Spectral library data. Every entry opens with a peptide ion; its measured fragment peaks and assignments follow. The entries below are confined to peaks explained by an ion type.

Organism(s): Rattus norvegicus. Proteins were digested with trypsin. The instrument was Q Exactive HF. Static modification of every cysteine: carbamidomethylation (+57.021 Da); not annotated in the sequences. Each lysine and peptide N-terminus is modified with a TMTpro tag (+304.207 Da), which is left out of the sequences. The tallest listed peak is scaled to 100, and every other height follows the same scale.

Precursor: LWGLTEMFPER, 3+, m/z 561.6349
picco 112.087: 1 [imm R-NH3];
picco 120.081: 22 [imm F];
picco 158.092: 2 [y1-NH3];
picco 159.092: 9 [imm W];
picco 175.119: 22 [y1];
picco 187.144: 1 [internal LT-CO];
picco 197.128: 3 [internal LT-H2O];
picco 199.108: 2 [internal PE-CO];
picco 201.111: 4 [y3^2];
picco 203.102: 9 [internal TE-CO];
picco 213.087: 3 [internal TE-H2O];
picco 215.139: 2 [internal LT];
picco 227.102: 5 [internal PE];
picco 231.097: 12 [internal TE];
picco 245.128: 1 [internal FP];
picco 287.135: 2 [y2-NH3];
picco 304.161: 3 [y2];
picco 305.214: 8 [tag ion];
picco 362.138: 2 [internal TEM];
picco 384.188: 21 [y3-NH3];
picco 390.303: 10 [a1];
picco 401.214: 39 [y3];
picco 418.298: 36 [b1];
picco 531.256: 5 [y4-NH3];
picco 548.283: 42 [y4];
picco 576.383: 4 [a2];
picco 604.377: 22 [b2];
picco 633.403: 2 [a3];
picco 661.399: 100 [b3];
picco 679.323: 59 [y5];
picco 746.488: 10 [a4];
picco 774.483: 27 [b4];
picco 790.354: 8 [y6-H2O];
picco 808.365: 36 [y6];
picco 857.520: 15 [b5-H2O];
picco 875.530: 9 [b5];
picco 891.402: 3 [y7-H2O];
picco 909.413: 37 [y7];
picco 976.579: 2 [a6];
picco 986.563: 6 [b6-H2O];
picco 1004.486: 1 [y8-H2O];
picco 1004.572: 10 [b6];
picco 1022.497: 2 [y8];
picco 1061.507: 4 [y9-H2O];
picco 1079.519: 3 [y9];
picco 1135.614: 1 [b7];
picco 1247.587: 2 [y10-H2O]
Reliability: 99%

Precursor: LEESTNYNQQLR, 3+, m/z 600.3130
picco 136.076: 75 [imm Y];
picco 158.092: 7 [y1-NH3];
picco 161.092: 3 [internal ST-CO];
picco 171.076: 11 [internal ST-H2O];
picco 175.119: 42 [y1];
picco 189.087: 3 [internal ST];
picco 198.087: 3 [internal TN-H2O];
picco 216.098: 6 [internal TN];
picco 243.109: 5 [internal NQ];
picco 250.119: 8 [internal NY-CO];
picco 271.177: 4 [y2-NH3];
picco 278.113: 6 [internal NY];
picco 288.203: 19 [y2];
picco 305.214: 16 [tag ion];
picco 371.167: 4 [internal NQQ];
picco 390.304: 14 [a1];
picco 399.235: 6 [y3-NH3];
picco 416.262: 21 [y3];
picco 418.298: 73 [b1];
picco 519.346: 8 [a2];
picco 526.310: 6 [y4-H2O];
picco 527.293: 13 [y4-NH3];
picco 544.320: 40 [y4];
picco 547.341: 100 [b2];
picco 641.336: 19 [y5-NH3];
picco 648.389: 16 [a3];
picco 658.363: 93 [y5];
picco 676.384: 85 [b3];
picco 735.421: 7 [a4];
picco 745.405: 46 [b4-H2O];
picco 763.415: 41 [b4];
picco 804.400: 11 [y6-NH3];
picco 821.426: 61 [y6];
picco 836.468: 6 [a5];
picco 846.452: 28 [b5-H2O];
picco 864.463: 16 [b5];
picco 918.442: 22 [y7-NH3];
picco 935.469: 52 [y7];
picco 950.512: 4 [a6];
picco 960.496: 5 [b6-H2O];
picco 961.484: 3 [b6-NH3];
picco 978.505: 27 [b6];
picco 1019.491: 9 [y8-NH3];
picco 1036.518: 13 [y8];
picco 1106.522: 6 [y9-NH3];
picco 1123.551: 7 [y9];
picco 1141.567: 6 [b7]
Reliability: 99%

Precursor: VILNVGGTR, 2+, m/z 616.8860
picco 158.092: 3 [y1-NH3];
picco 175.119: 8 [y1];
picco 259.139: 2 [y2-NH3];
picco 305.214: 5 [tag ion];
picco 316.162: 2 [y3-NH3];
picco 373.183: 3 [y4-NH3];
picco 376.288: 4 [a1];
picco 390.210: 2 [y4];
picco 404.283: 10 [b1];
picco 489.278: 2 [y5];
picco 517.367: 7 [b2];
picco 586.294: 3 [y6-NH3];
picco 603.321: 3 [y6];
picco 630.451: 5 [b3];
picco 716.405: 5 [y7];
picco 744.494: 11 [b4];
picco 829.489: 12 [y8];
picco 843.562: 3 [b5];
picco 900.584: 2 [b6];
picco 957.606: 2 [b7];
picco 1232.764: 100 [p]
Reliability: 99%

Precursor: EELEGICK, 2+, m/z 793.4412
picco 305.214: 11 [tag ion];
picco 406.262: 4 [a1];
picco 434.257: 15 [b1];
picco 451.320: 13 [y1];
picco 535.305: 3 [a2];
picco 563.299: 18 [b2];
picco 611.350: 25 [y2];
picco 648.389: 4 [a3];
picco 676.383: 13 [b3];
picco 724.434: 5 [y3];
picco 777.433: 3 [a4];
picco 781.456: 25 [y4];
picco 805.426: 22 [b4];
picco 862.447: 24 [b5];
picco 892.486: 1 [y5-H2O];
picco 893.489: 1 [y5-H2O M+1];
picco 910.498: 6 [y5];
picco 947.536: 3 [a6];
picco 975.533: 8 [b6];
picco 1023.582: 9 [y6];
picco 1107.569: 3 [a7];
picco 1135.557: 7 [b7];
picco 1152.629: 8 [y7];
picco 1585.874: 100 [p]
Reliability: 99%

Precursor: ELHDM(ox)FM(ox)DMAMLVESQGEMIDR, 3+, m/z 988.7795
picco 110.071: 8 [imm H];
picco 120.081: 3 [imm F];
picco 175.119: 22 [y1];
picco 263.070: 3 [internal DM(ox)];
picco 290.146: 3 [y2];
picco 305.214: 6 [tag ion];
picco 342.703: 4 [b3^2];
picco 410.138: 3 [internal DM(ox)F];
picco 434.257: 10 [b1];
picco 534.271: 8 [y4];
picco 547.341: 10 [b2];
picco 656.405: 7 [a3];
picco 684.400: 12 [b3];
picco 720.334: 16 [y6];
picco 799.426: 36 [b4];
picco 848.392: 8 [y7];
picco 882.464: 12 [b5-CH4SO];
picco 901.402: 3 [b12^2];
picco 935.425: 37 [y8];
picco 946.462: 27 [b5];
picco 1029.531: 6 [b6-CH4SO];
picco 1046.458: 6 [y9-H2O];
picco 1064.467: 53 [y9];
picco 1065.536: 17 [a6];
picco 1093.531: 19 [b6];
picco 1163.536: 60 [y10];
picco 1176.569: 13 [b7-CH4SO];
picco 1212.577: 6 [a7];
picco 1240.566: 15 [b7];
picco 1276.621: 43 [y11];
picco 1291.595: 83 [b8-CH4SO];
picco 1337.583: 8 [b8-H2O];
picco 1355.593: 100 [b8];
picco 1407.661: 38 [y12];
picco 1422.635: 32 [b9-CH4SO];
picco 1458.639: 16 [a9];
picco 1468.625: 3 [b9-H2O];
picco 1478.698: 29 [y13];
picco 1486.634: 47 [b9];
picco 1493.673: 54 [b10-CH4SO];
picco 1529.674: 5 [a10];
picco 1539.660: 6 [b10-H2O];
picco 1557.670: 78 [b10];
picco 1609.738: 12 [y14];
picco 1624.712: 12 [b11-CH4SO];
picco 1660.717: 6 [a11];
picco 1688.710: 17 [b11];
picco 1724.765: 10 [y15];
picco 1737.797: 4 [b12-CH4SO];
picco 1807.801: 4 [y16-CH4SO]
Reliability: 99%

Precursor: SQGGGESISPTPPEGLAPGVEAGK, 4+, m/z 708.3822
picco 155.081: 30 [internal PG];
picco 157.097: 3 [internal GV];
picco 171.113: 6 [internal GL];
picco 173.128: 5 [internal SI-CO];
picco 181.097: 4 [internal PT-H2O];
picco 187.071: 6 [internal GE];
picco 195.113: 5 [internal PP];
picco 199.107: 5 [internal PT];
picco 201.123: 6 [internal SI];
picco 229.118: 4 [internal VE];
picco 254.150: 17 [internal PGV];
picco 284.124: 4 [internal PEG];
picco 286.140: 5 [internal SPT];
picco 305.214: 5 [tag ion];
picco 324.155: 12 [internal PPE];
picco 381.177: 12 [internal PPEG];
picco 383.192: 23 [internal SPTP];
picco 392.246: 6 [b1];
picco 397.205: 4 [internal PEGL];
picco 451.320: 20 [y1];
picco 468.245: 4 [internal PEGLA];
picco 494.261: 20 [internal PPEGL];
picco 508.341: 100 [y2];
picco 520.305: 15 [b2];
picco 565.297: 37 [internal PPEGLA];
picco 577.327: 11 [b3];
picco 579.277: 3 [internal PTPPEG];
picco 579.378: 64 [y3];
picco 634.348: 26 [b4];
picco 674.348: 3 [b5-NH3];
picco 690.410: 10 [y4-H2O];
picco 691.367: 38 [b5];
picco 763.436: 36 [y13^2];
picco 792.415: 6 [a6];
picco 802.399: 3 [b6-H2O];
picco 807.492: 6 [y5];
picco 820.412: 55 [b6];
picco 864.511: 13 [y6];
picco 879.448: 6 [a7];
picco 889.432: 64 [b7-H2O];
picco 907.444: 83 [b7];
picco 943.553: 5 [y7-H2O];
picco 961.563: 98 [y7];
picco 992.533: 10 [a8];
picco 1002.517: 18 [b8-H2O];
picco 1020.527: 44 [b8];
picco 1032.601: 13 [y8];
picco 1079.563: 5 [a9];
picco 1089.549: 21 [b9-H2O];
picco 1107.560: 68 [b9];
picco 1202.703: 3 [y10];
picco 1277.666: 5 [a11];
picco 1287.649: 11 [b11-H2O];
picco 1305.661: 34 [b11];
picco 1428.801: 5 [y12];
picco 1507.842: 3 [y13-H2O];
picco 1667.815: 5 [b15-H2O];
picco 1685.832: 3 [b15];
picco 1810.989: 3 [y16];
picco 1851.938: 5 [b17-H2O]
Reliability: 99%